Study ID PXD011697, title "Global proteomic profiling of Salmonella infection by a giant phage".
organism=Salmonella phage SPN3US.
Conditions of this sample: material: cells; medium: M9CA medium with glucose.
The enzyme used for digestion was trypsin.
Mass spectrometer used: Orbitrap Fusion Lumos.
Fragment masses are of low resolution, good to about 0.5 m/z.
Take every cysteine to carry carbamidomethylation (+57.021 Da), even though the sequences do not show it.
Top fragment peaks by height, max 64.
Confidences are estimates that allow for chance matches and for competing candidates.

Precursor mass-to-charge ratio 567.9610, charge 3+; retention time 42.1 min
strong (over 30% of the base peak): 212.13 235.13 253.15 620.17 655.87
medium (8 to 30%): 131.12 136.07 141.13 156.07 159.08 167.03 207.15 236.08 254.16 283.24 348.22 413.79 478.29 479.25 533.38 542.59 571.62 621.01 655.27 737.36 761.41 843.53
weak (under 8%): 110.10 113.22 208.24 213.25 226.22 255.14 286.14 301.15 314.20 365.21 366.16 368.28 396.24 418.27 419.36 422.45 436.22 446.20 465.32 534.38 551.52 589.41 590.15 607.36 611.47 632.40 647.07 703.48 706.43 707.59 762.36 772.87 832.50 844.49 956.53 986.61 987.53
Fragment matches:
  110.10 immonium H
  131.12 a2
  136.07 immonium Y
  141.13 b2-H2O
  156.07 y1
  159.08 b2
  212.13 b3-H2O
  235.13 y2-H2O
  253.15 y2
  413.79 y11^3
  436.22 a5
  446.20 b5-H2O
  478.29 y4
  479.25 y4 M+1
  571.62 y10^2
  589.41 y5-H2O
  607.36 y5
  620.17 y11^2
  655.27 y12^2
  706.43 y6
  737.36 y13^2
  843.53 y7
  844.49 y7 M+1
  956.53 y8
Best hit: GTAYAPGQLHVEPKPH
Match probability: 0.99
Elemental formula: C77H116N22O22 | Calculated mass: 1700.8635 Da | Precursor mass error: -1.3 ppm | Protein match: Uncharacterized protein (SPN3US_0110, G5DEK3) | Position in protein: 90-105 | Species: Salmonella phage | Neutral mass: 1700.861 Da